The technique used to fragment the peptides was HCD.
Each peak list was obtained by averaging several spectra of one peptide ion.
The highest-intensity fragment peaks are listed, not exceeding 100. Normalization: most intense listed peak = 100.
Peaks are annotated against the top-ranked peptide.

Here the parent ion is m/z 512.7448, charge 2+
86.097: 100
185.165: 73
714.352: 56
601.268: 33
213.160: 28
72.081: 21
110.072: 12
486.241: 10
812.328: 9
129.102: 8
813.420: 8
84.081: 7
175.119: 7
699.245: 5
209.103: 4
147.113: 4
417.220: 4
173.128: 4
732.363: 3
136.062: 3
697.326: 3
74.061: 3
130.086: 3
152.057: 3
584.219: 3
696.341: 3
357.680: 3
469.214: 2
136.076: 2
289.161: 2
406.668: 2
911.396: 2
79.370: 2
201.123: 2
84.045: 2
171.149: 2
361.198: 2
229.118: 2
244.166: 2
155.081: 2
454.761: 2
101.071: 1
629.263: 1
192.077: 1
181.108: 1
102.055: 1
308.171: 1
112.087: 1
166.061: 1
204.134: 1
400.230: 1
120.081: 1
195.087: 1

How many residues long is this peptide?
It contains 8 residues.

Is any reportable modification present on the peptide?
The answer is yes: phosphorylation on S5.

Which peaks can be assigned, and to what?
- y1, 175.119
- y2, 289.161
- y3, 417.220
- y4, 584.219
- y5, 699.245
- y6, 812.328
- y6^2, 406.668
- y7, 911.396
- b2, 213.160
- y4-H3PO4, 486.241
- y5-H3PO4, 601.268
- y6-H3PO4, 714.352
- y6-H3PO4^2, 357.680
- y7-H3PO4, 813.420
- a2, 185.165
- ID-CO internal, 201.123
- ID internal, 229.118
- imm(V), 72.081
- imm(Q-NH3), 84.045
- imm(L/I), 86.097
- imm(Q), 101.071
- imm(R-NH3), 112.087

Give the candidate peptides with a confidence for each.
IVIDS[Phospho]QNR 0.99

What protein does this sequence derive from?
Riboflavin biosynthesis protein RibD (ribD, P25539), residues 230 to 237.

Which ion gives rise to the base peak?
At m/z 86.097 the ion is imm(L/I), which denotes the immonium ion of leucine or isoleucine.

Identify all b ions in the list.
b2.